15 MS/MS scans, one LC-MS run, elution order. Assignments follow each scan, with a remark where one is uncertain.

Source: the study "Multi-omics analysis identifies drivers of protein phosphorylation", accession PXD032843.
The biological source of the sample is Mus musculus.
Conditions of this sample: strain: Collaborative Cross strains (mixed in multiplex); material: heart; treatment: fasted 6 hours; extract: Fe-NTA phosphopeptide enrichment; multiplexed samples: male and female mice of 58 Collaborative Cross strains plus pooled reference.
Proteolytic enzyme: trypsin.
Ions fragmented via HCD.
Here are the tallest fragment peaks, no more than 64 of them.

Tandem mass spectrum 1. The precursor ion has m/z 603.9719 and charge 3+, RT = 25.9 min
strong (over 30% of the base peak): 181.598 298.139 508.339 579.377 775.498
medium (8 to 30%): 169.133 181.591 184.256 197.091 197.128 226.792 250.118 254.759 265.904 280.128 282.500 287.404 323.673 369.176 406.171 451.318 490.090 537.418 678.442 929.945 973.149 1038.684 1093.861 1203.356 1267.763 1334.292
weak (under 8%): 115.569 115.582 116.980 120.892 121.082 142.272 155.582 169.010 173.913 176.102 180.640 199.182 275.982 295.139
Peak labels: y1 (451.318), y2 (508.339), y3 (579.377), y4 (678.442), y5 (775.498), b2-H2O (197.091), b3-H2O (298.139), b4-H2O (369.176)
Top hit: (ac)-ATTAQQS(ph)PQPVAGK(tmtpro)
Chance of being right: 65%
Runners-up: (ac)-AT(ph)TAQQSPQPVAGK(tmtpro) 15%; (ac)-ATT(ph)AQQSPQPVAGK(tmtpro) 5%
Source protein: THUMP domain-containing protein 1 (Thumpd1, Q99J36); Taxon: Mus musculus; Observed mass: 1808.894 Da

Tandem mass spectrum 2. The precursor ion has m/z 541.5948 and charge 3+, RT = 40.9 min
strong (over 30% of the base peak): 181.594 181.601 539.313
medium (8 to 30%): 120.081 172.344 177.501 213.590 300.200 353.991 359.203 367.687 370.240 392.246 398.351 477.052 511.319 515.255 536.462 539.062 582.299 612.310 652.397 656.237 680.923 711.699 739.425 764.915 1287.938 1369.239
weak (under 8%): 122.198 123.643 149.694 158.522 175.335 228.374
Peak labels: y3 (359.203), b1 (392.246), b2 (539.313), b3 (652.397), b4 (739.425), y5-H3PO4 (515.255), y6-H3PO4 (612.310), a2 (511.319), imm F (120.081)
Top hit: (tmtpro)-SFISSSPSS(ph)PSR
Chance of being right: 75%
Runners-up: (tmtpro)-SFISSSPS(ph)SPSR 20%
Source protein: Sorbin and SH3 domain-containing protein 2 (Sorbs2, Q3UTJ2); Taxon: Mus musculus; Observed mass: 1621.763 Da

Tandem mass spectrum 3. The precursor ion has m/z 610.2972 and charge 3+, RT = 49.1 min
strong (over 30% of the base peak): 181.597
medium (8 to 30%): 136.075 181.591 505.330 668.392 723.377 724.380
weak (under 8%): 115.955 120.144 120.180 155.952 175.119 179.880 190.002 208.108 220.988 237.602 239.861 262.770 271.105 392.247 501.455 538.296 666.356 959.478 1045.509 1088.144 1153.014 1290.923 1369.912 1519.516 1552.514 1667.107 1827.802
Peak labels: y1 (175.119), y4 (538.296), y6 (666.356), y7 (723.377), b1 (392.247), b2 (505.330), b3 (668.392), imm Y (136.075)
Top hit: (tmtpro)-SLYSSS(ph)PGGAYVTR
Chance of being right: 60%
Runners-up: (tmtpro)-SLYSS(ph)SPGGAYVTR 20%; (tmtpro)-SLYS(ph)SSPGGAYVTR 15%
Source protein: Vimentin (Vim, P20152); Taxon: Mus musculus; Observed mass: 1827.870 Da

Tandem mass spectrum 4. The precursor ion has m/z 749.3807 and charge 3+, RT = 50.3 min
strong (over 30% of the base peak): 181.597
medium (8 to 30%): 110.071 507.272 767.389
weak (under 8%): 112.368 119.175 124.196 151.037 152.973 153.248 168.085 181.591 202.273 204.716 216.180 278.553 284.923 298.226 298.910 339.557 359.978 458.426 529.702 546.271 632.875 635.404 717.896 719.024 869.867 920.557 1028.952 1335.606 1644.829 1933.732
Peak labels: y3 (635.404), b2 (507.272), b4 (767.389), imm H (110.071)
Top hit: (tmtpro)-SDPYHATTGPLS(ph)PSK(tmtpro)
Chance of being right: 55%
Observed mass: 2245.120 Da

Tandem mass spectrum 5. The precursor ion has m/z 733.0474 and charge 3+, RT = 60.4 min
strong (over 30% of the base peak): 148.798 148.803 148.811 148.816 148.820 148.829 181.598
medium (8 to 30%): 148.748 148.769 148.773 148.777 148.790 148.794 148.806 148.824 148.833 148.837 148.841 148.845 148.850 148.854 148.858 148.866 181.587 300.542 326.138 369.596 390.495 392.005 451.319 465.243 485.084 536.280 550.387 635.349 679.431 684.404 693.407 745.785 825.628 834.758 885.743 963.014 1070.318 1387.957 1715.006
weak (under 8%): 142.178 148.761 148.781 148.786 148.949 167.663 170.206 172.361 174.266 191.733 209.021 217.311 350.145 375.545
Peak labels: y1 (451.319), y2 (550.387), y3 (679.431), b1 (465.243), b2 (536.280), b3 (635.349)
Top hit: (tmtpro)-C(cam)AVPHSS(ph)PNLAEVK(tmtpro)
Chance of being right: 55%
Runners-up: (tmtpro)-C(cam)AVPHS(ph)SPNLAEVK(tmtpro) 35%
Source protein: Protein deacetylase HDAC6 (Hdac6, Q9Z2V5); Taxon: Mus musculus; Observed mass: 2196.120 Da

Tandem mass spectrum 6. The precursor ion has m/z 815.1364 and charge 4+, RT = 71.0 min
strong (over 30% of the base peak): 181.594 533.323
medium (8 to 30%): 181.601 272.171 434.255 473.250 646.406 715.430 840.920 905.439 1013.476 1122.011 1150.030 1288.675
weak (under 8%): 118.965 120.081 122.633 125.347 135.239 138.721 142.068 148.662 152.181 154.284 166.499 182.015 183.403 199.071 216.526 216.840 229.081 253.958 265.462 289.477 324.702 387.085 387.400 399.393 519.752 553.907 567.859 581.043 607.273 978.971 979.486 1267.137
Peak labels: y2 (272.171), y14++ (840.920), y15++ (905.439), y16++ (978.971), b1 (434.255), b2 (533.323), b3 (646.406), y17-H3PO4++ (1013.476), y20-H3PO4++ (1150.030), b4-H2O (715.430), imm F (120.081)
Top hit: (tmtpro)-EVLSQGSES(ph)FEHIREQELTSEGEPR
Chance of being right: 60%
Runners-up: (tmtpro)-EVLSQGS(ph)ESFEHIREQELTSEGEPR 25%; (tmtpro)-EVLS(ph)QGSESFEHIREQELTSEGEPR 5%
Source protein: Cardiomyopathy-associated protein 5 (Cmya5, Q70KF4); Taxon: Mus musculus; Observed mass: 3256.516 Da

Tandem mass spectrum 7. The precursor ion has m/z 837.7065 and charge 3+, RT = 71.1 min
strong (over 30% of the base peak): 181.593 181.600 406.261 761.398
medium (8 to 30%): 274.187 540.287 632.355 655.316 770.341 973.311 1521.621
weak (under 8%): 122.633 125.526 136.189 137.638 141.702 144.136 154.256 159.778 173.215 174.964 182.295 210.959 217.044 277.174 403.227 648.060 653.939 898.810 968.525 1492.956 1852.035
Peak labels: y2 (274.187), y3 (403.227), y4 (540.287), y5 (655.316), y6 (770.341), b1 (406.261), b3 (632.355), b4 (761.398)
Top hit: (tmtpro)-TPEELEDVS(ph)DLEDDHEVR
Chance of being right: 90%
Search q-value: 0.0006; Source protein: Catenin alpha-3 (Ctnna3, Q65CL1); Taxon: Mus musculus; Observed mass: 2510.098 Da; Residues whose order the peaks leave open: P2-E3, L5-E12, V17-R18

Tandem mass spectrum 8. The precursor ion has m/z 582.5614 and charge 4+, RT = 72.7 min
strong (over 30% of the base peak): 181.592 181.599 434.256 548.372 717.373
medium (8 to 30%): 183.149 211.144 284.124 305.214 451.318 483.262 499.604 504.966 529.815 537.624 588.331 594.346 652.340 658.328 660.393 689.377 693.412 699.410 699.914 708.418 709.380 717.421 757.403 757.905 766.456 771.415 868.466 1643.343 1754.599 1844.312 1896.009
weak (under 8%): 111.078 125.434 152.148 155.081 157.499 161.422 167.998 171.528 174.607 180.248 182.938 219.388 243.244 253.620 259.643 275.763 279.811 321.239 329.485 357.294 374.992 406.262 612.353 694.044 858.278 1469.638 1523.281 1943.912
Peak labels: y1 (451.318), y2 (548.372), y8++ (652.340), y10++ (757.403), y11+++ (537.624), b1 (434.256), b3 (588.331), b4 (717.373), y7-H3PO4++ (529.815), y10-H3PO4++ (708.418), a1 (406.262), a4 (689.377), int. PGE (284.124), whole tag (305.214), y10++ iso1 (757.905)
Top hit: (tmtpro)-EPGEPPLFSRPST(ph)PK(tmtpro)
Chance of being right: 60%
Runners-up: (tmtpro)-EPGEPPLFSRPS(ph)TPK(tmtpro) 20%; (tmtpro)-EPGEPPLFS(ph)RPSTPK(tmtpro) 15%
Source protein: Striated muscle-specific serine/threonine-protein kinase (Speg, Q62407); Taxon: Mus musculus; Observed mass: 2326.216 Da

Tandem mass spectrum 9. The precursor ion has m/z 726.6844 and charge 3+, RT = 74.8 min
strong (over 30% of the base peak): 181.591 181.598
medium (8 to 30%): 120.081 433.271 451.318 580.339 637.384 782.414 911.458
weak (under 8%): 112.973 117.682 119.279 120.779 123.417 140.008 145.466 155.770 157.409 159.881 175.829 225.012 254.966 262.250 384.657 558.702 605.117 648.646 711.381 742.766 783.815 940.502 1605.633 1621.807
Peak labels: y1 (451.318), y3 (637.384), b1 (433.271), b2 (580.339), b3 (711.381), b4 (782.414), b5 (911.458), y6-H3PO4 (940.502), imm F (120.081)
Top hit: (tmtpro)-QFMAETQFSS(ph)GEK(tmtpro)
Chance of being right: 55%
Runners-up: (tmtpro)-QFMAETQFS(ph)SGEK(tmtpro) 40%
Source protein: Caprin-1 (Caprin1, Q60865); Taxon: Mus musculus; Observed mass: 2177.031 Da

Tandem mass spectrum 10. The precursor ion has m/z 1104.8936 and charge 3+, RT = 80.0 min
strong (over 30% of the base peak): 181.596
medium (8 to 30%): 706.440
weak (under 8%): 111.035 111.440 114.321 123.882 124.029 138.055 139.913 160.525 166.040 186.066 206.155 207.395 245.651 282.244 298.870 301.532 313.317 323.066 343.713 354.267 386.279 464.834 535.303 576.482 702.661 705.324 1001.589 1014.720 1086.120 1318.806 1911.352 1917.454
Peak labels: y4 (706.440), y7 (1001.589), b2 (535.303)
Top hit: (tmtpro)-ETPATSSEGVTAVPSEIS(ph)PSPPTPASK(tmtpro)
Chance of being right: 20%
Runners-up: (tmtpro)-ETPATSSEGVTAVPSEISPS(ph)PPTPASK(tmtpro) 20%; (tmtpro)-ETPATS(ph)SEGVTAVPSEISPSPPTPASK(tmtpro) 5%
Observed mass: 3311.659 Da

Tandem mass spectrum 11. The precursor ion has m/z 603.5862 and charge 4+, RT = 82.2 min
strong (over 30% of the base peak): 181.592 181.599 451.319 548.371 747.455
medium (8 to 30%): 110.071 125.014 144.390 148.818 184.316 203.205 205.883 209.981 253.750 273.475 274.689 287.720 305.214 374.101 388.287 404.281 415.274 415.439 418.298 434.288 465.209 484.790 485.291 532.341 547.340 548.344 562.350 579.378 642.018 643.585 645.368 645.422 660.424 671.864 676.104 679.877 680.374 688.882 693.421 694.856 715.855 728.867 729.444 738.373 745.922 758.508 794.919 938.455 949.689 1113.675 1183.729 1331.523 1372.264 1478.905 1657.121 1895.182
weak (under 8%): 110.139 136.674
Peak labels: y1 (451.319), y2 (579.378), y3 (693.421), b1 (404.281), b2 (532.341), b3 (645.422), b4 (758.508), y1-NH3 (434.288), y2-NH3 (562.350), imm H (110.071), whole tag (305.214)
Top hit: (tmtpro)-VQLLHS(ph)QNTSLINQK(tmtpro)
Chance of being right: 55%
Runners-up: (tmtpro)-VQLLHSQNTS(ph)LINQK(tmtpro) 30%; (tmtpro)-VQLLHSQNT(ph)SLINQK(tmtpro) 15%
Observed mass: 2410.316 Da

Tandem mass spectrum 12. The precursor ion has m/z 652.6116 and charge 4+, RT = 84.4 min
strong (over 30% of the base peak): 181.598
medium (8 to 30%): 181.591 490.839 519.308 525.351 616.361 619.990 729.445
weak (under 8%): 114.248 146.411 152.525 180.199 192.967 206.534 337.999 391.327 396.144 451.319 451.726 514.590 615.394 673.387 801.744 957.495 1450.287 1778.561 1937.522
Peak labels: y1 (451.319), y3++ (490.839), y6++ (673.387), b2 (519.308), b3 (616.361), b4 (729.445), y4-H3PO4++ (525.351)
Top hit: (tmtpro)-VDPIMSDVTPTS(ph)PK(tmtpro)K(tmtpro)
Chance of being right: 98%
Source protein: Nascent polypeptide-associated complex subunit alpha, muscle-specific form (Naca, P70670); Taxon: Mus musculus; Observed mass: 2606.417 Da; Residues whose order the peaks leave open: V1-D2, M5-T9, P10-S12, P13-K14

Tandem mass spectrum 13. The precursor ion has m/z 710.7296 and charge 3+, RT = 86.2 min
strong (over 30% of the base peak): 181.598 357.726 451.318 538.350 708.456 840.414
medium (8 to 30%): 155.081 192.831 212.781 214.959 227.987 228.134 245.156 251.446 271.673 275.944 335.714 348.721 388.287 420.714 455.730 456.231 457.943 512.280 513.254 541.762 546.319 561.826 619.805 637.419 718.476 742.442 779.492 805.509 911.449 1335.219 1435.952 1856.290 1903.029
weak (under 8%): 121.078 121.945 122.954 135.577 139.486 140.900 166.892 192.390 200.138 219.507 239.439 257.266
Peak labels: y1 (451.318), y2 (538.350), y3 (637.419), y4 (708.456), y5 (779.492), b5 (840.414), b6 (911.449), b3-H3PO4 (546.319), b5-H3PO4 (742.442)
Top hit: (tmtpro)-ATS(ph)PVANGGVLAAVSK(tmtpro)
Chance of being right: 90%
Runners-up: (tmtpro)-AT(ph)SPVANGGVLAAVSK(tmtpro) 10%
Source protein: Protein KTI12 homolog (Kti12, Q9D1R2); Taxon: Mus musculus; Observed mass: 2129.167 Da; Residues whose order the peaks leave open: A1-V5, N7-L11

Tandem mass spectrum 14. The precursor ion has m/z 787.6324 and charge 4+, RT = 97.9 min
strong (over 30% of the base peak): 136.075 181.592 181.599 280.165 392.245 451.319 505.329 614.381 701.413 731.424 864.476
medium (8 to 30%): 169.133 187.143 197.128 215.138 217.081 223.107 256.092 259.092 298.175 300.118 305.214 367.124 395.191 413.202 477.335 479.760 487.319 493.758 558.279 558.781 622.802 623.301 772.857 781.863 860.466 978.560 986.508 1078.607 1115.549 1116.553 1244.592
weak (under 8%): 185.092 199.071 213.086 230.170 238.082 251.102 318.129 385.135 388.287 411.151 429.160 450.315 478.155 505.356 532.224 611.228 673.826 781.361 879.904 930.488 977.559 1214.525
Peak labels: y1 (451.319), y2 (614.381), y3 (701.413), y4 (864.476), y5 (977.559), y6 (1078.607), b1 (392.245), b2 (505.329), b4 (731.424), b5 (860.466), b2-H2O (487.319), b7-H3PO4 (986.508), b8-H3PO4 (1115.549), b9-H3PO4 (1244.592), a2 (477.335), int. PV-CO (169.133), int. DP-CO (185.092), int. TL-CO (187.143), int. PV (197.128), int. TD-H2O (199.071), int. DP (213.086), int. TL (215.138), int. TD (217.081), int. YS-CO (223.107), int. YS (251.102), int. EE (259.092), int. PVT-H2O (280.165), int. PVT (298.175), int. TDT-H2O (300.118), int. TDT (318.129), int. TVDP (413.202), imm Y (136.075), whole tag (305.214)
Top hit: (tmtpro)-SLPEES(ph)GEETDTVDPVTLYSYK(tmtpro)
Chance of being right: 99%
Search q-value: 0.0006; Source protein: Inter-alpha-trypsin inhibitor heavy chain H2 (Itih2, Q61703); Taxon: Mus musculus; Observed mass: 3146.500 Da; Residues whose order the peaks leave open: P3-E4, S6-V16

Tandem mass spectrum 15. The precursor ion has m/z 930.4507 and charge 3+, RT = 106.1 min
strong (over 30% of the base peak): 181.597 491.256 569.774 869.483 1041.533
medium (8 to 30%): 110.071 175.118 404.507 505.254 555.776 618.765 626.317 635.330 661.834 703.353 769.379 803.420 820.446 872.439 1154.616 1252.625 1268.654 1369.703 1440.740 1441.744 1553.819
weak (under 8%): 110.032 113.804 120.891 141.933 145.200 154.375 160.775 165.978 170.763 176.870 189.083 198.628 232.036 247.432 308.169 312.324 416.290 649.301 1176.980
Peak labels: y1 (175.118), y7 (869.483), y9 (1041.533), y10 (1154.616), y11 (1268.654), y12 (1369.703), y13 (1440.740), y14 (1553.819), b3 (635.330), b5 (803.420), b8++ (618.765), b6-H3PO4 (872.439), b7-H3PO4++ (505.254), b8-H3PO4++ (569.774), b9-H3PO4++ (626.317), b10-H3PO4++ (661.834), b12-H3PO4++ (769.379), imm H (110.071), y13 iso1 (1441.744)
Top hit: (tmtpro)-DQSPAS(ph)HEIATNLGDFAISLYR
Chance of being right: 99%
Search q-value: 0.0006; Observed mass: 2788.330 Da; Residues whose order the peaks leave open: D1-S3, P4-A5, S6-E8, G14-D15, F16-Y21